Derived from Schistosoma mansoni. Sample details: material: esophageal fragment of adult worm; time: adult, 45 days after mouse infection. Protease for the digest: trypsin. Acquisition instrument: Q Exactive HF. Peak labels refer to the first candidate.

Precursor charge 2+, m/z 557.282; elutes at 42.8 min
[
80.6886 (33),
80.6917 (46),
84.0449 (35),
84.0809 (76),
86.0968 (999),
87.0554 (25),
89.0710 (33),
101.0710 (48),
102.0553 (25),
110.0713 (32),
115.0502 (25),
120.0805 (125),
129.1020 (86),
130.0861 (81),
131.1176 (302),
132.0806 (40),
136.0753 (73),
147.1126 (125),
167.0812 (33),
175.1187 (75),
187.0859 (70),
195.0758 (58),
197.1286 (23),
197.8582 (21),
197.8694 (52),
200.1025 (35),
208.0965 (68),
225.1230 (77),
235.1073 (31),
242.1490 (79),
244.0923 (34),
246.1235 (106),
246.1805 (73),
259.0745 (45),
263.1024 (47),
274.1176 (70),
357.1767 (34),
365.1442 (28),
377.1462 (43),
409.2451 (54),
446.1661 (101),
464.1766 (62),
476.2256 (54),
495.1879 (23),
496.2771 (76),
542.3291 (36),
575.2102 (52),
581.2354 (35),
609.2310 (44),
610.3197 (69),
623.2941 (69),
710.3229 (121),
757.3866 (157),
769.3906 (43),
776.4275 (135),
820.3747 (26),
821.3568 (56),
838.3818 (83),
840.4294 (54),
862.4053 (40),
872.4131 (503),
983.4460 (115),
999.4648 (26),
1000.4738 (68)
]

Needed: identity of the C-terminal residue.
Lysine, i.e. K.

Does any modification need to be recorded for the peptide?
No modification to report.

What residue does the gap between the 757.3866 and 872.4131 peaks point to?
Gap of 115.0265 observed, consistent with residue mass 115.0269 for aspartate (D).

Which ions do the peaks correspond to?
y1	147.1126
y2	246.1805
y3	409.2451
y4	496.2771
y5	610.3197
y6	757.3866
y7	872.4131
y8	1000.4738
b2	242.1490
b3	357.1767
y1-H2O	129.1020
y1-NH3	130.0861
y8-NH3	983.4460
b2-NH3	225.1230
internal DF-CO	235.1073
internal QD	244.0923
internal DF	263.1024
internal NSY	365.1442
internal DFN	377.1462
internal DFNS	464.1766
immonium Q-NH3	84.0449
immonium K-NH3	84.0809
immonium L/I	86.0968
immonium N	87.0554
immonium Q	101.0710
immonium F	120.0805
immonium Y	136.0753

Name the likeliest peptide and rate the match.
  LQDFNSYVK | 99%
Probable co-eluting peptide: EM(ox)QSFWDR, charge 2, m/z 557.73; its peaks: y1 175.1187, y3 476.2256, y4 623.2941, y5 710.3229, y6 838.3818